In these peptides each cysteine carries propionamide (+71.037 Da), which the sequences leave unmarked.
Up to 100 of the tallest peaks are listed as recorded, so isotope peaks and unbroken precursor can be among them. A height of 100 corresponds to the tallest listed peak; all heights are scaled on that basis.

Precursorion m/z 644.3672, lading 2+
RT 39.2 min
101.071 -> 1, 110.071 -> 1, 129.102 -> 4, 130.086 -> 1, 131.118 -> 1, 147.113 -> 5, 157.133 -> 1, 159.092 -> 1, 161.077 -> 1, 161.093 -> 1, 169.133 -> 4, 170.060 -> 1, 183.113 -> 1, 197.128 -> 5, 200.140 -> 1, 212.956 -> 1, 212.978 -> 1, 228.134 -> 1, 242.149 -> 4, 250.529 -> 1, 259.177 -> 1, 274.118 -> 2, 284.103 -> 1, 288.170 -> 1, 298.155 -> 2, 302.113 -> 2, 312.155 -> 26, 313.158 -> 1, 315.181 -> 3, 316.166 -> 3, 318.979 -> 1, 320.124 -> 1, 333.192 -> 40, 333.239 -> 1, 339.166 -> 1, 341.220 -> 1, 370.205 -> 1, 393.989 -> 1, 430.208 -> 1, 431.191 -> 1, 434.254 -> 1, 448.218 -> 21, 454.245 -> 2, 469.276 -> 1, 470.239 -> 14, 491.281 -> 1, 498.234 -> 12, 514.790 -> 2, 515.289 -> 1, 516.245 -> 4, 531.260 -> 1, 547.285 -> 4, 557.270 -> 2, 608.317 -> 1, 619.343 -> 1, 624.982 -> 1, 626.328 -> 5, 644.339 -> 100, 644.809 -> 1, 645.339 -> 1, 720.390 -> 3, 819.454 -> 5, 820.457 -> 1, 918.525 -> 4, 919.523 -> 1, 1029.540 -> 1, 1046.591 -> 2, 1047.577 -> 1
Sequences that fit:
1. GAIQVVTQGSSLK - very high
Elemental formula: C55H98N16O19 | Matched intensity: 12% | Organism: Bos taurus | Residues the ladder does not order: G1-I3, G9-L12
Peak assignments:
  147.113 y1
  491.281 y5
  619.343 y6
  720.390 y7
  819.454 y8
  918.525 y9
  1046.591 y10
  242.149 b3
  370.205 b4
  469.276 b5
  129.102 y1-18
  130.086 y1-17
  514.790 y10-18^2
  101.071 a2
  515.289 y10-18^2+i
  820.457 y8+i
  919.523 y9+i

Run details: The sample comes from Bos taurus. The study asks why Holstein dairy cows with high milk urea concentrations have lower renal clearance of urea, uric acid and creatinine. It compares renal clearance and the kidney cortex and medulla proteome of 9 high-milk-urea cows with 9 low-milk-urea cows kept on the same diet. Recorded for this sample: strain: German Holstein; material: kidney cortex and medulla; medium: total mixed ration, 15% crude protein. Digestion of the proteins employed trypsin. Recorded on Q Exactive HF.